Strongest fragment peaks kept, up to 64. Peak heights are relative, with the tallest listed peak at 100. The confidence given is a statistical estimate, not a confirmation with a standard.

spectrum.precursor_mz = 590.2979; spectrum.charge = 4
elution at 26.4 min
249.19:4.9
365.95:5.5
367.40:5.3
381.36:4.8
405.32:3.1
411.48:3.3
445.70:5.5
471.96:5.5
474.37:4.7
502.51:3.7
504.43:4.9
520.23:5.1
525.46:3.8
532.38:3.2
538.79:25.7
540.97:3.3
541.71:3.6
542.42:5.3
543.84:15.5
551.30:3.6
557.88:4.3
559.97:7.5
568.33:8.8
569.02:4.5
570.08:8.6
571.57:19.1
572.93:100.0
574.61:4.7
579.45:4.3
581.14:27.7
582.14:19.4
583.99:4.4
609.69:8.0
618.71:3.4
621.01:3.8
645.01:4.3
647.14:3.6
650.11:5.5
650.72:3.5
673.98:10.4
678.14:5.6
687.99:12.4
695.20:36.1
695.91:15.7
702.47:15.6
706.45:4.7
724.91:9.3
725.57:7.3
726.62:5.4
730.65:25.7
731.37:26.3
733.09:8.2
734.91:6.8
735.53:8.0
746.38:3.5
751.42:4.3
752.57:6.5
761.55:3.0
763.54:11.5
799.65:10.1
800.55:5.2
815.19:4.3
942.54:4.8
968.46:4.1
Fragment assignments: 730.65 -> y6; 746.38 -> b13++; 543.84 -> b14+++; 581.14 -> b6-H2O; 731.37 -> a7
Proposed peptide: GVDPETC(cam)MIVFKNHWAQVVK
Match confidence: 0.70
Precursor neutral mass: 2357.162 Da

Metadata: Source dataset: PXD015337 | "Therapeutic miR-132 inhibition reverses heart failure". The sample was sourced from Rattus norvegicus. The sample: material: neonatal rat cardiomyocytes, membrane protein fraction. Proteolysis: trypsin. Source instrument: Orbitrap Fusion Lumos. Fragment masses are of low resolution, good to about 0.5 m/z.